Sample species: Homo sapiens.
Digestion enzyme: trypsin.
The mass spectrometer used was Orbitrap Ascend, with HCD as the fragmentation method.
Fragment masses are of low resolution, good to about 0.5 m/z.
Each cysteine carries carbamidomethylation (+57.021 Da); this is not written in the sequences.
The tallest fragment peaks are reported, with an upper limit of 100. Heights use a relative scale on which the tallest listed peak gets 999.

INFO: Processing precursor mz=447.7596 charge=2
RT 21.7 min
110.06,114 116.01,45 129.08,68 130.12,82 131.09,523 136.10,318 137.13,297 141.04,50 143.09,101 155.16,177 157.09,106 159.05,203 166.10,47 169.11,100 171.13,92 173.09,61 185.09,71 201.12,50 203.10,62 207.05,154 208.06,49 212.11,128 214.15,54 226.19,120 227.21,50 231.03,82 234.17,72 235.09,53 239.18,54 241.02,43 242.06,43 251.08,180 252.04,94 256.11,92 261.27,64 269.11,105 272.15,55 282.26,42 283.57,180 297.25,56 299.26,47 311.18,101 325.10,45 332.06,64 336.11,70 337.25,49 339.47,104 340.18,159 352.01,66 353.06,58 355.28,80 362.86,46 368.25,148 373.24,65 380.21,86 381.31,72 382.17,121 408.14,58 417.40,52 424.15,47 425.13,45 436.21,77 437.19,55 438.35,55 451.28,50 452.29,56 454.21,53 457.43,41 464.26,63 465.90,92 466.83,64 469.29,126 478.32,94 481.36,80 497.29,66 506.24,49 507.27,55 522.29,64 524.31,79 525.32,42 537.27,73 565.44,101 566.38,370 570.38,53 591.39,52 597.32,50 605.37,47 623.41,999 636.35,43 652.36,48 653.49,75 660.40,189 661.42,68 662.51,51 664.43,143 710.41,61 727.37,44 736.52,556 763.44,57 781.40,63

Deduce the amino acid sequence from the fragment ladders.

The precursor ion (m/z 447.7596, charge 2+) has a neutral mass of 893.505 Da.

y ladder as read from the C-terminus, with water plus a proton (19.018) as the base:
y ion 155.16: +136.14 = a gap of unknown composition
y ion 256.11: +100.95 = T
y ion 355.28: +99.17 = V
y ion 469.29: +114.01 = N
y ion 566.38: +97.09 = P
y ion 623.41: +57.03 = G
y ion 736.52: +113.11 = L/I
Last y ion to MH+: 157.99 = perhaps A + S, or G + T (order unknown)

b-ion series, N-terminus onward, starting at 1.007 (a proton):
b2 159.05: +158.04 = perhaps A + S, or G + T (order unknown)
b3 272.15: +113.10 = L/I

Putting the steps together: [gap 158.04]LGPNVT[gap 136.14]. This is not a full sequence. Leu and Ile weigh the same, so both are written L.

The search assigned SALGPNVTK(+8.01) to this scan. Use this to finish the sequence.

- SA: calculated 158.069, observed 158.04
- K(+8.01): calculated 136.109, observed 136.14
Whole peptide: calculated 893.506 Da, measured 893.505.

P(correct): 99%
Fragment ions: y1 (155.16); y2 (256.11); y3 (355.28); y4 (469.29); y5 (566.38); y6 (623.41); y7 (736.52); b2 (159.05); b3 (272.15); y2-NH3 (239.18); y4-H2O (451.28); y4-NH3 (452.29); y6-H2O (605.37); b2-H2O (141.04); b4-H2O (311.18); b6-H2O (522.29); a2 (131.09)